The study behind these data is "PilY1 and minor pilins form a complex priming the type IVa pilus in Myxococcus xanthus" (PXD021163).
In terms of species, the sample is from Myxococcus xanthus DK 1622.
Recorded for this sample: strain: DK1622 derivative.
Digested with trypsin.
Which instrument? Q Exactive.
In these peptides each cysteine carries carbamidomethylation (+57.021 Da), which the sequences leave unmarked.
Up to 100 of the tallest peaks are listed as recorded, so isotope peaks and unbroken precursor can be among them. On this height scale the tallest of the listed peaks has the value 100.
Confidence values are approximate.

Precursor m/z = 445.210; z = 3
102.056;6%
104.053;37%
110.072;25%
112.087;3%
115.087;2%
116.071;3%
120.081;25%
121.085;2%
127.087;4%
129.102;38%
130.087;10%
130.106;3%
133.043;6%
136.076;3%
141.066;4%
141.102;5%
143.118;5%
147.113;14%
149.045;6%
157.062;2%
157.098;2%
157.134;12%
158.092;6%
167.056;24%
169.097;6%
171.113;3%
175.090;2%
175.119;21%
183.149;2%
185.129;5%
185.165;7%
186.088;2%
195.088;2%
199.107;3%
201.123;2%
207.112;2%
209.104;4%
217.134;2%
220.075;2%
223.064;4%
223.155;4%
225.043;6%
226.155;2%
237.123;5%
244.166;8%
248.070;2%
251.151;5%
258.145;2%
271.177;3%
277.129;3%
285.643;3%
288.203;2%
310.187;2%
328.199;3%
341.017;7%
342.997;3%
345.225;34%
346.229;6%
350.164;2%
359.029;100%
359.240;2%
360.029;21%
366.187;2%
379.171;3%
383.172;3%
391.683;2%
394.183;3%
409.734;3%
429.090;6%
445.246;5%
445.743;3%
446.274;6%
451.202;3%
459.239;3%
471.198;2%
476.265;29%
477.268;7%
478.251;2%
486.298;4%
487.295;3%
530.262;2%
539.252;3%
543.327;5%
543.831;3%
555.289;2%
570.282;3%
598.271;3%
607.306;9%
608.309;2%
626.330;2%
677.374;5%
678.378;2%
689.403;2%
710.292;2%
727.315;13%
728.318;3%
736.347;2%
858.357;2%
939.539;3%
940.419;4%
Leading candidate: ANAHGFEMMGLR
Confidence: 0.99
PTMs: none | Chemical formula: C56H88N18O16S2 | Theoretical neutral mass: 1332.6067 Da | Cleavages seen: 10 of 11 | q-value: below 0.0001 | Source protein: ATP-dependent 6-phosphofructokinase (pfkA, Q1CYM6) | Location: 26-37 | Order not fixed by the main ion series: A1-N2
Peak annotations: y1 (175.119), y2 (288.203), y3 (345.225), y4 (476.265), y5 (607.306), y6 (736.347), y9++ (539.252), b2 (186.088), b4 (394.183), b5 (451.202), b6 (598.271), b7 (727.315), b8 (858.357), y2-NH3 (271.177), y3-NH3 (328.199), y4-NH3 (459.239), b7-NH3 (710.292), a2 (158.092), a4 (366.187), a6 (570.282), HGFE internal (471.198), immonium E (102.056), immonium M (104.053), immonium H (110.072), immonium R-NH3 (112.087), immonium F (120.081), immonium F M+1 (121.085), y3 M+1 (346.229), y4 M+1 (477.268), y5 M+1 (608.309), b7 M+1 (728.318)